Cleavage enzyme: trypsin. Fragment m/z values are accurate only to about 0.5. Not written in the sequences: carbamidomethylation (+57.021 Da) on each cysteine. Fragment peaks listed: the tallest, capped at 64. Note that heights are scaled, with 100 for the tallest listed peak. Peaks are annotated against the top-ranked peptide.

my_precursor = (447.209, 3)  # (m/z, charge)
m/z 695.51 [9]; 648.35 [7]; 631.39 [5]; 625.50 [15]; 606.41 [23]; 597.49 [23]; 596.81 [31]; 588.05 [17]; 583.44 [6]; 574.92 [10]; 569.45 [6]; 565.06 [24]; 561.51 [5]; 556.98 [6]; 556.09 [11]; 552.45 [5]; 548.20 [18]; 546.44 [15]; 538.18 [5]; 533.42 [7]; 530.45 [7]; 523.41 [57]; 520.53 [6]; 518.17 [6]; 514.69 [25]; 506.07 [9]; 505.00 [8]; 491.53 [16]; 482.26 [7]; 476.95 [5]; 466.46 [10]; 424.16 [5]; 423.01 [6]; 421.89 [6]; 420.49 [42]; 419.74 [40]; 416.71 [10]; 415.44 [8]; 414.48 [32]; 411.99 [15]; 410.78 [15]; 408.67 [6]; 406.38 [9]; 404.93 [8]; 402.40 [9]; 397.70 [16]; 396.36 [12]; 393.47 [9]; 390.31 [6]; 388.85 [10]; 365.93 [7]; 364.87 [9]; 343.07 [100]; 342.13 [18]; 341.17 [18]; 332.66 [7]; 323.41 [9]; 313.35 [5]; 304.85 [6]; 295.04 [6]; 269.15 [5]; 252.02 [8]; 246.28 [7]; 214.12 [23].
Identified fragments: 323.41 (b5^2), 402.40 (y4-17), 419.74 (y4), 466.46 (y8^2), 505.00 (b8^2), 523.41 (y9^2), 533.42 (b9^2), 546.44 (b4), 596.81 (y10^2), 695.51 (y6)
Rank 1: FM[Oxidation]NHVM[Oxidation]ESGKK (99%)
Modified residues: oxidation on M2 and oxidation on M6
Molecular formula: C56H90N16O18S2
Monoisotopic mass: 1338.6060 Da
Share of listed intensity explained: 22%
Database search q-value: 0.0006
Observed mass: 1338.605 Da